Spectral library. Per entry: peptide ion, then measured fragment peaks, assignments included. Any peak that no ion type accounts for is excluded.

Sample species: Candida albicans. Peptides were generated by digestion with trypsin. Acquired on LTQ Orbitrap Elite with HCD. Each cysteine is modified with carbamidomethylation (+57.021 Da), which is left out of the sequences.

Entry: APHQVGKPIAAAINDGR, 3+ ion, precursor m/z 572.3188
110.072	86	immonium H
115.088	17	int. AA-CO
141.103	28	a2
143.082	11	int. AA
158.094	9	y1-NH3
169.098	22	b2
175.120	10	y1
183.150	96	int. PI-CO
186.125	27	int. GK
211.145	31	int. PI
228.135	9	int. QV
232.142	100	y2
235.120	26	int. PH
266.126	59	int. HQ
282.183	19	int. PIA
288.147	24	b3-H2O
306.158	22	b3
347.169	28	y3
359.705	9	b7^2
365.195	17	int. HQV
408.232	11	b8^2
434.216	13	b4
461.213	25	y4
516.290	11	y15^3
516.624	13	y15^3 M+1
533.286	17	b5
632.367	11	y13-H2O^2
645.336	50	y6
716.372	63	y7
718.399	16	b7
787.410	99	y8
900.496	17	y9
997.549	40	y10
Confidence: near certain, 99%